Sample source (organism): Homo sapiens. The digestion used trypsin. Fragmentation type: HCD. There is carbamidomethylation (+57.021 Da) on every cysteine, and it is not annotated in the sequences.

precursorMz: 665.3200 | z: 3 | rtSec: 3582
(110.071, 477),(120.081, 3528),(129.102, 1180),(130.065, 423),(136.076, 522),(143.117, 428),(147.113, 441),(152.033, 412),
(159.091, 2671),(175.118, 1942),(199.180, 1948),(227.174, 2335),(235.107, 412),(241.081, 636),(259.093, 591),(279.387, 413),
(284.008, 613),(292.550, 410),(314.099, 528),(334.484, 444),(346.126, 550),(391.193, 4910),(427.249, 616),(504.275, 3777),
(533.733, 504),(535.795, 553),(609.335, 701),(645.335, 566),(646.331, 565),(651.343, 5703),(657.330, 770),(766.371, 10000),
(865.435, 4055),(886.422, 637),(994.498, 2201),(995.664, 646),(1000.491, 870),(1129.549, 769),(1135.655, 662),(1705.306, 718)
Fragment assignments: 175.118 y1 | 391.193 y3 | 504.275 y4 | 651.343 y5 | 766.371 y6 | 865.435 y7 | 227.174 b2 | 199.180 a2 | 241.081 internal EE-H2O | 259.093 internal EE | 346.126 internal SEE | 120.081 imm(F)
Top hit: LLLAEDSEEEVDFLSER [probable]
Formula: C86H136N20O34 | Explained intensity: 66% | Bond coverage: 7 of 16 | Source protein: Mediator of DNA damage checkpoint protein 1 (MDC1, Q14676) | Neutral mass: 1992.938 Da